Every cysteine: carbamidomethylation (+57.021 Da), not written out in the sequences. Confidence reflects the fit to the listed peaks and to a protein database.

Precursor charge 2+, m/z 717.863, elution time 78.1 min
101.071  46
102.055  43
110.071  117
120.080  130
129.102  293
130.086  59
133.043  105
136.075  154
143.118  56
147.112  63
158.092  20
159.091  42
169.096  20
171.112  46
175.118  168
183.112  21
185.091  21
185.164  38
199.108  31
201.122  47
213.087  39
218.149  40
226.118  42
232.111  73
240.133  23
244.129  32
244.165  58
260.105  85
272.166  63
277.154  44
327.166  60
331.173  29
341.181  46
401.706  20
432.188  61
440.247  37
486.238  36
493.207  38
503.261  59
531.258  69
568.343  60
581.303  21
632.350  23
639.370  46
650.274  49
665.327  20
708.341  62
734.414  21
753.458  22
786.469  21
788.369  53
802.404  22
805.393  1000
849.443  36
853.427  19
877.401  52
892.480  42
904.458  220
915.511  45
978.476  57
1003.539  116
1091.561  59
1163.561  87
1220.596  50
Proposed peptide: TGICVVPGSGFGQR
Match confidence: strong, 90%
Theoretical neutral mass: 1433.7085 Da
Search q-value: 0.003
Protein's organism: Mytilus edulis
Marked peaks: [(805.393, "y8+"), (904.458, "y9+"), (175.118, "y1+"), (120.080, "immonium F"), (133.043, "immonium C(cam)"), (1163.561, "y11+"), (260.105, "CV internal"), (232.111, "CV-CO internal"), (531.258, "b5+"), (708.341, "y7+"), (432.188, "b4+"), (503.261, "a5+"), (244.165, "a3+"), (143.118, "GI-CO internal"), (788.369, "y8-NH3+"), (101.071, "immonium Q"), (341.181, "VPGS internal"), (171.112, "GI internal"), (158.092, "y1-NH3+"), (853.427, "b9-H2O+")]

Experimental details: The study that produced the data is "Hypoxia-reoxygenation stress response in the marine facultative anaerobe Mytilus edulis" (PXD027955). Origin (species): Mytilus edulis. Recorded for this sample: material: digestive gland mitochondria; extract: phosphoprotein enrichment; treatment: hypoxia-reoxygenation (10 min anoxia, 15 min reoxygenation). The protease here was trypsin. The instrument in this experiment was Q Exactive.